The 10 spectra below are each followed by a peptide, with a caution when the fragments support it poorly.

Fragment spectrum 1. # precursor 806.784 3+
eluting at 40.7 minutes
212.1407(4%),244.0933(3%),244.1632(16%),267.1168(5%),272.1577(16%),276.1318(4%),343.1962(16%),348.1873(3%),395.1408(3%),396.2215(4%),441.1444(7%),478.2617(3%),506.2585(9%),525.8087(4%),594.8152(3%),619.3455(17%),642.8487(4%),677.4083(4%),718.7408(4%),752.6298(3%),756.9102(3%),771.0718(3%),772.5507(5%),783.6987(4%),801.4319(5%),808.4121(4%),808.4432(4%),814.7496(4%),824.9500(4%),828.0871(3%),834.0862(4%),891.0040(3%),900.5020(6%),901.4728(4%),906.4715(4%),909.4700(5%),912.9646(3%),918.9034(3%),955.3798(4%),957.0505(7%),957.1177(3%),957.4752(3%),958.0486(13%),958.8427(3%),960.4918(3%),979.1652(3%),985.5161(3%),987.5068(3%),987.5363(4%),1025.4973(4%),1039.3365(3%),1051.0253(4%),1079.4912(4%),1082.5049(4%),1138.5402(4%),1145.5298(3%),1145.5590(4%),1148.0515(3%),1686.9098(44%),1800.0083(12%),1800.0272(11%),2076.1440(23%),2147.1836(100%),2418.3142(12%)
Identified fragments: 1686.9098 [y14], 1800.0083 [y15], 957.0505 [y16²⁺], 2076.1440 [y17], 2147.1836 [y18], 272.1577 [b2], 343.1962 [b3], 506.2585 [b4], 619.3455 [b5], 900.5020 [b8], 244.1632 [a2]
Peptide matches:
#1 [+57.0215]-TLAYLLPAIVHINHQPYLER (35%)
Precursor neutral mass: 2417.330 Da

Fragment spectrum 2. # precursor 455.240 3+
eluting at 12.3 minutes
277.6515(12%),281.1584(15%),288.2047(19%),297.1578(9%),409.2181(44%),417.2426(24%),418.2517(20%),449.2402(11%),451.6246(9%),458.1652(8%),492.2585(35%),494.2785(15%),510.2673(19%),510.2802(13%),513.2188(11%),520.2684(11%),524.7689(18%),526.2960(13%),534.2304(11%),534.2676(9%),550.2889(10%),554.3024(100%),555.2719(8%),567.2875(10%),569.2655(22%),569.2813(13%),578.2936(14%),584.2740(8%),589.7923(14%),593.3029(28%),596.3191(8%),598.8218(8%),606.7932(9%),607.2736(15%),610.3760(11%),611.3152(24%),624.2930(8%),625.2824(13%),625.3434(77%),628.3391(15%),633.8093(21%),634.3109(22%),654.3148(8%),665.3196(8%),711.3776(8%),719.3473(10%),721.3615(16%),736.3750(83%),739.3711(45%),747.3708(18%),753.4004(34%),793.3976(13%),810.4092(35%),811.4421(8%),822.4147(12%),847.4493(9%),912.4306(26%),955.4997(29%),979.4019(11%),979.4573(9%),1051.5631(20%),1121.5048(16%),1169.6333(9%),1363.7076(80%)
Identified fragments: no assignments
Peptide matches: unknown
Precursor neutral mass: 1362.698 Da

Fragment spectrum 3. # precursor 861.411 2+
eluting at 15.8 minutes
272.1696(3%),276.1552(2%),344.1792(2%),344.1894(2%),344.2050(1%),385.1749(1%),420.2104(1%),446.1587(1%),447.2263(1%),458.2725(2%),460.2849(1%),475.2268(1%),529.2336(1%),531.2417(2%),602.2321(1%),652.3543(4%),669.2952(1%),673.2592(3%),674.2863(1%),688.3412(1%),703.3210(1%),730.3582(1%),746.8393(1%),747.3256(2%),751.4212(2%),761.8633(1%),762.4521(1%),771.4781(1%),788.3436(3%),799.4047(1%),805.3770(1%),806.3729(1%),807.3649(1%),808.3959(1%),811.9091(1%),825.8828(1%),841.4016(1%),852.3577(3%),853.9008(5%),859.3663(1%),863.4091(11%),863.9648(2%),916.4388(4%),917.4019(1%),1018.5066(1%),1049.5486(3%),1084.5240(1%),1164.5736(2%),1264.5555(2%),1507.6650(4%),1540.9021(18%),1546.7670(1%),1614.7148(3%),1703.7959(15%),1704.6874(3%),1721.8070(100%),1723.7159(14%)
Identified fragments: 272.1696 [y2], 458.2725 [y4], 652.3543 [y5], 751.4212 [y6], 1049.5486 [y9], 1164.5736 [y10], 825.8828 [y14²⁺], 673.2592 [b6], 1264.5555 [b11], 688.3412 [y12-NH3²⁺], 1721.8070 [parent]
Peptide matches:
#1 AEEDIDPNSVH[+57.0215]SVPR (40%)
Precursor neutral mass: 1720.807 Da

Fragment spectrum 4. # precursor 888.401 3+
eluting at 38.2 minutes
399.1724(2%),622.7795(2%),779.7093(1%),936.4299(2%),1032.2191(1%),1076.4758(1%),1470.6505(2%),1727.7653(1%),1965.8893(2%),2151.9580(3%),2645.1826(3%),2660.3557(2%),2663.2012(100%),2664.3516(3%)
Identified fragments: 622.7795 [y10²⁺], 1470.6505 [y12], 1727.7653 [y14], 1965.8893 [y16], 2151.9580 [y17], 1076.4758 [y17²⁺], 399.1724 [b4], 936.4299 [b8], 2663.2012 [parent]
Peptide matches:
#1 C[+39.9949]ALALWHTWAPEHSEQEWTEAK (35%)
Precursor neutral mass: 2662.181 Da

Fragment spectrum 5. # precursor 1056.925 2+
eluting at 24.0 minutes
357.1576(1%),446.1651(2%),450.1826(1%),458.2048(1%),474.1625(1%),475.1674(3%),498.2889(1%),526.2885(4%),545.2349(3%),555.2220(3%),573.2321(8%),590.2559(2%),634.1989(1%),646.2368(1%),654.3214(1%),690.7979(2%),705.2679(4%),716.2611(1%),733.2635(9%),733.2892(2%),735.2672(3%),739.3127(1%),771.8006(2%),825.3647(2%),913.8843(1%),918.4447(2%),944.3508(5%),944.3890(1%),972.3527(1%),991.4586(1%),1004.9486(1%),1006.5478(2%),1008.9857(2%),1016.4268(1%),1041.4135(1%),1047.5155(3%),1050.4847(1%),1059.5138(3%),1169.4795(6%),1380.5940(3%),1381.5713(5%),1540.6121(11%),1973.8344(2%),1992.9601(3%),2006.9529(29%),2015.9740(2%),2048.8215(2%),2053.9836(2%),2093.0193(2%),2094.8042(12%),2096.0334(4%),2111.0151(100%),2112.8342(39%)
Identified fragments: 825.3647 [y7], 1169.4795 [y10], 1380.5940 [y12], 690.7979 [y12²⁺], 1540.6121 [y13], 474.1625 [b4], 573.2321 [b5], 733.2635 [b6], 944.3508 [b8], 1041.4135 [b9], 555.2220 [b5-H2O], 446.1651 [a4], 545.2349 [a5], 705.2679 [a6], 2112.8342 [parent]
Peptide matches:
#1 N[+0.9840]GDWVC[+57.0215]PNPSC[+57.0215]GNM[+15.9949]NFAR (85%)
Elemental formula: C86H125N27O30S3; Protein: TAF15 RNA polymerase II, TATA box binding protein (TBP)-associated factor (Taf15, Q8BQ46); Precursor neutral mass: 2111.835 Da; Stretches of unproven order: N1-W4, P7-N8, S10-C11, G12-R18

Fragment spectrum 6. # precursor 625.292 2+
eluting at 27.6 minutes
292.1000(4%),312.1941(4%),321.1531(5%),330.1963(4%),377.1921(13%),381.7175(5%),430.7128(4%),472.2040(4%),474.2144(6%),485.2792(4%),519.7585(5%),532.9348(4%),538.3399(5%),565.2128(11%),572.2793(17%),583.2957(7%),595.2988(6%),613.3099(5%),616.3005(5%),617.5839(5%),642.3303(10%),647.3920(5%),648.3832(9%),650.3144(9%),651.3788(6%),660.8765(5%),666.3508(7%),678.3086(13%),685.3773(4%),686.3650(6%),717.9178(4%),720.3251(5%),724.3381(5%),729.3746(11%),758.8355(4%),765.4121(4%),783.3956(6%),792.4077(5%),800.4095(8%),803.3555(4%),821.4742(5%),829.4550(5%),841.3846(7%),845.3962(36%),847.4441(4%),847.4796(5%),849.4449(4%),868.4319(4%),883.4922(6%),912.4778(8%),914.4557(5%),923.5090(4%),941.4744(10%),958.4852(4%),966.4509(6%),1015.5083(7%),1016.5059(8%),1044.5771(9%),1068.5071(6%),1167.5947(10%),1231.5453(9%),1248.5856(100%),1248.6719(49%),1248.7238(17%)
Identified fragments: 572.2793 [y4], 685.3773 [y5], 845.3962 [y6], 958.4852 [y7], 1015.5083 [y8], 292.1000 [b3], 565.2128 [b5], 678.3086 [b6], 1016.5059 [y8 M+1]
Peptide matches:
#1 HN[-17.0265]GIC[+57.0215]IYFSR (65%)
Precursor neutral mass: 1248.569 Da

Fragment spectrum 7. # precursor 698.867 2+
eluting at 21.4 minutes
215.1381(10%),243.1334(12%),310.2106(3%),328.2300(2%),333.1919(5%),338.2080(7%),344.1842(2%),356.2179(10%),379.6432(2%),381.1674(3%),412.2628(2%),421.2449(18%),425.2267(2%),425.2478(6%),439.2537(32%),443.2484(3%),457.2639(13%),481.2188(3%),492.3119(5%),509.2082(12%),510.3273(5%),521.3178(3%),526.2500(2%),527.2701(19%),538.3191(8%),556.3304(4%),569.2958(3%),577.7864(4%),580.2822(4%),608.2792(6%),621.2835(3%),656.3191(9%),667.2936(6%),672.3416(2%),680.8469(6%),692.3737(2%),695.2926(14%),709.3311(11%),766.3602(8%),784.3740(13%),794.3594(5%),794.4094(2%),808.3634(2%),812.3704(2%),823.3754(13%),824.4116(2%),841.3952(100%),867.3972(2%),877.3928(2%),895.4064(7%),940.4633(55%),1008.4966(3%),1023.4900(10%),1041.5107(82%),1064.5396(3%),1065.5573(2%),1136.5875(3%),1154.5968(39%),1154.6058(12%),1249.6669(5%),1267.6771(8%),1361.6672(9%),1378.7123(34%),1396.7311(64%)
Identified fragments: 333.1919 [y2], 527.2701 [y3], 656.3191 [y4], 784.3740 [y5], 841.3952 [y6], 940.4633 [y7], 1041.5107 [y8], 1154.5968 [y9], 1267.6771 [y10], 243.1334 [b2], 356.2179 [b3], 457.2639 [b4], 556.3304 [b5], 1064.5396 [b9], 766.3602 [y5-H2O], 823.3754 [y6-H2O], 1023.4900 [y8-H2O], 1136.5875 [y9-H2O], 1249.6669 [y10-H2O], 338.2080 [b3-H2O], 439.2537 [b4-H2O], 538.3191 [b5-H2O], 215.1381 [a2], 381.1674 [H[+57.0215]W internal], 509.2082 [GQEH[+57.0215] internal]
Peptide matches:
#1 ELLTVGQEH[+57.0215]WK (75%)
Precursor neutral mass: 1395.719 Da

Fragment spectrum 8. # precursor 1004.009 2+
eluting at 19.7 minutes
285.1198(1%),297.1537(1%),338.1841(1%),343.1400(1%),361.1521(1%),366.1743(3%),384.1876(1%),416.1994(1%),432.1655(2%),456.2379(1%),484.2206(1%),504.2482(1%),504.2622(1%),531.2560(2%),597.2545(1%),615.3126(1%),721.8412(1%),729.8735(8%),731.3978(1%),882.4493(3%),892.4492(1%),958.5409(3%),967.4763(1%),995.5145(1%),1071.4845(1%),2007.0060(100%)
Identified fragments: 729.8735 [y15²⁺], 882.4493 [y18²⁺], 531.2560 [b6-H2O], 2007.0060 [parent]
Peptide matches:
#1 GSVFSAPSASGTPN[+0.9840]KETAGLK (35%)
Precursor neutral mass: 2006.003 Da

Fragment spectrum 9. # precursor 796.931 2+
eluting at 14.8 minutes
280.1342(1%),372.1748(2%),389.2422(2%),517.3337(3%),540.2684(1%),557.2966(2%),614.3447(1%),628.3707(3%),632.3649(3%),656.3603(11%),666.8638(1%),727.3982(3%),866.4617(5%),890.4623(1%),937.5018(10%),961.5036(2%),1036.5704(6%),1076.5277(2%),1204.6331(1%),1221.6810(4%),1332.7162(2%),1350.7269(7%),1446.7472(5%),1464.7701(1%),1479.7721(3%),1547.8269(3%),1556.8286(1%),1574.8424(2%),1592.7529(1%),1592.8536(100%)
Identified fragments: 389.2422 [y3], 517.3337 [y4], 632.3649 [y5], 866.4617 [y7], 937.5018 [y8], 1036.5704 [y9], 1221.6810 [y10], 1350.7269 [y11], 1479.7721 [y12], 372.1748 [b3], 557.2966 [b4], 656.3603 [b5], 727.3982 [b6], 961.5036 [b8], 1076.5277 [b9], 1204.6331 [b10], 1446.7472 [b12], 614.3447 [y5-H2O], 1332.7162 [y11-H2O], 666.8638 [y11-H2O²⁺], 540.2684 [b4-NH3], 628.3707 [a5], 1592.8536 [parent]
Peptide matches:
#1 LEEK[+57.0215]VAAYDKLEK (90%)
Elemental formula: C71H117N17O24; Protein: Myosin-9 (Myh9, Q8VDD5); Precursor neutral mass: 1591.847 Da; Stretches of unproven order: A7-Y8, L11-E12

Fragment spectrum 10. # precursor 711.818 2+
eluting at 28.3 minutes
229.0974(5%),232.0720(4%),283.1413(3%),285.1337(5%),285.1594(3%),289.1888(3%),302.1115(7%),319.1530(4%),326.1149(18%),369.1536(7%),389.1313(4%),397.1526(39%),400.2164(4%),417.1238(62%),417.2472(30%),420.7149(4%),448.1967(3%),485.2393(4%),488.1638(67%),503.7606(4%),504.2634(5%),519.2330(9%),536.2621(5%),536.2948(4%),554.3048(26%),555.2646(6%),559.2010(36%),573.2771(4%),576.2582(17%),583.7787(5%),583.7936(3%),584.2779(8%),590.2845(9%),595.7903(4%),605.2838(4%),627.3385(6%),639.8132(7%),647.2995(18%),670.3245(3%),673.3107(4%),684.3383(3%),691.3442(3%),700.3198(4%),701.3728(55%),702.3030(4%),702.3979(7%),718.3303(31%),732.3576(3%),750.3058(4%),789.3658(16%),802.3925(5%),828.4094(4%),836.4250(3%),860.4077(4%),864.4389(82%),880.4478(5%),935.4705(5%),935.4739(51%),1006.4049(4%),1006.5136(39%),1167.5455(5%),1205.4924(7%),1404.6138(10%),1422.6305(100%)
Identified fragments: 289.1888 [y3], 417.2472 [y4], 554.3048 [y5], 701.3728 [y6], 864.4389 [y7], 935.4739 [y8], 1006.5136 [y9], 503.7606 [y9²⁺], 583.7787 [y10²⁺], 417.1238 [b3], 488.1638 [b4], 559.2010 [b5], 1006.4049 [b8], 1205.4924 [b10], 400.2164 [y4-NH3], 684.3383 [y6-NH3], 229.0974 [a2], 389.1313 [a3], 1422.6305 [parent], 285.1337 [FH internal], 448.1967 [YFH internal], 519.2330 [AYFH internal], 576.2582 [YFHQ internal]
Peptide matches:
#1 C[+39.9949]IC[+57.0215]AAYFHQAAK (75%)
Precursor neutral mass: 1421.621 Da

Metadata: The sample material stems from Mus musculus. Cell lysis, YBX1 immunoprecipitation, SDS-PAGE, in-gel reduction (DTT), alkylation (iodoacetamide) and trypsin digestion, peptide extraction with acetonitrile/formic acid; LC-MS/MS on Q Exactive HF. Experimental condition: material: bone marrow myeloma cells; treatment: immunoprecipitation with anti-YBX1 antibody; extract: YBX1 immunoprecipitate, in-gel trypsin digest. The peptides result from digestion with trypsin. These are CID spectra acquired on Q Exactive HF.